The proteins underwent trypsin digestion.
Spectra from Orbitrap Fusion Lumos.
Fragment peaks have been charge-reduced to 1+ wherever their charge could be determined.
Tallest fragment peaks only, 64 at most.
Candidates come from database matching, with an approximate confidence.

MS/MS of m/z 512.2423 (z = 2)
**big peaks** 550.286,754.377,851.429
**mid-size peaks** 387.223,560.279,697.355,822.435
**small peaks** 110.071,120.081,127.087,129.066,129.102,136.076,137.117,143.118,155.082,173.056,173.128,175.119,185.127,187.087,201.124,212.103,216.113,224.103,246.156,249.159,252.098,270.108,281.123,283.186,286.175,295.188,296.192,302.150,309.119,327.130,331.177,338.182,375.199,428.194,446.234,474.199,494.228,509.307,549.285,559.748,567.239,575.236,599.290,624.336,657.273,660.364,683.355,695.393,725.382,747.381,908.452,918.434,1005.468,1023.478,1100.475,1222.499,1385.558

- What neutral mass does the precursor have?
  1022.470 Da [(m/z − 1.00728) × 2].

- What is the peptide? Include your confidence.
  1. DGPGFYTTR(+10) (prob. 0.99)

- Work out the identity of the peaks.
  120.081  F immonium
127.087  internal-GP-CO
136.076  Y immonium
155.082  internal-GP
173.056  b2
185.127  y1
212.103  internal-GPG
252.098  b3-H2O
270.108  b3
286.175  y2
302.150  internal-PGF
309.119  b4-H2O
327.130  b4
387.223  y3
474.199  b5
550.286  y4
697.355  y5
754.377  y6
851.429  y7
908.452  y8
1023.478  precursor

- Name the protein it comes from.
  Trifunctional enzyme subunit alpha, mitochondrial (HADHA, P40939), residues 541 to 549.

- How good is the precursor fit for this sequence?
  Error in ppm: +0.4 (calculated m/z 512.2421).

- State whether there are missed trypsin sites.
  There are none.

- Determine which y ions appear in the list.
  y1, y2, y3, y4, y5, y6, y7 and y8.